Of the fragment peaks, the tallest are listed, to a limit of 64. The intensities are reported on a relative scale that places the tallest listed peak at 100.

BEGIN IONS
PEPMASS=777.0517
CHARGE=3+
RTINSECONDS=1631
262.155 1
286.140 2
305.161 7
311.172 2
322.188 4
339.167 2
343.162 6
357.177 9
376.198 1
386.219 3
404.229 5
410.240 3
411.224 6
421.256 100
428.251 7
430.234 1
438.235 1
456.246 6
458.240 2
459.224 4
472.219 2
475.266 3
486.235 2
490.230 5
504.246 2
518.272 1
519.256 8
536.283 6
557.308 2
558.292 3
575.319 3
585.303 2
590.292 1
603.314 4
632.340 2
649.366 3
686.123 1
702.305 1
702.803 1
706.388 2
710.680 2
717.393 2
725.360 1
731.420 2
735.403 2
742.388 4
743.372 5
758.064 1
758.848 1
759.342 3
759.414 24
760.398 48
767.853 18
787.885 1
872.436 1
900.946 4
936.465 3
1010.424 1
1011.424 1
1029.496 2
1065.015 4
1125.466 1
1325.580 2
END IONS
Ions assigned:
y16²⁺ 872.436
y17²⁺ +G 900.946
y18²⁺ +A 936.465
y20²⁺ +GE 1029.496
y21²⁺ +A 1065.015
b4-H2O 311.172
ID: VTAGEAGGITQHIGAYQIENDGK
Confidence in the match: 90%
Chemical formula: C99H157N29O36 | Monoisotopic mass: 2328.1346 Da | Precursor mass error: -0.6 ppm | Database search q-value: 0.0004 | Protein match: Translation initiation factor IF-2 (infB, P65133) | Position in protein: 234-256 | Order not fixed by the main ion series: V1-T2, G4-E5, G8-K23

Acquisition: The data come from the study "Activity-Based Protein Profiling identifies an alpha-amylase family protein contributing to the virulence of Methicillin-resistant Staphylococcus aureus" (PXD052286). Organism of origin: Staphylococcus aureus. Digestion was done with trypsin. Instrument and fragmentation method: LTQ Orbitrap, CID.